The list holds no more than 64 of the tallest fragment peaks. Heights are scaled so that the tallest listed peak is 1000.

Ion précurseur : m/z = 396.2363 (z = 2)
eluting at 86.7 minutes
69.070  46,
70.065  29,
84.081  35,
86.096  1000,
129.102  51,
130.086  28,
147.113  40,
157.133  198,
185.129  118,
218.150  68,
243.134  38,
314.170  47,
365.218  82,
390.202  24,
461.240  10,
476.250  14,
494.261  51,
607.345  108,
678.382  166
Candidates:
1. IAIEFAK (confidence 90%)
Modifications: none
Elemental formula: C38H62N8O10
Precursor error: -1.1 ppm
Share of listed intensity explained: 97%
Backbone bonds with an ion: 6 of 6
Precursor neutral mass: 790.458 Da
Ions assigned:
147.113 → y1
218.150 → y2
365.218 → y3
494.261 → y4
607.345 → y5
678.382 → y6
185.129 → b2
129.102 → y1-18
130.086 → y1-17
476.250 → y4-18
157.133 → a2
243.134 → int IE
314.170 → int AIE
390.202 → int IEF
461.240 → int AIEF
84.081 → immonium K-17
86.096 → immonium L/I

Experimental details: The origin of the sample is Caenorhabditis elegans. Cleaved with trypsin. Acquisition details: instrument Q Exactive HF, fragmentation HCD.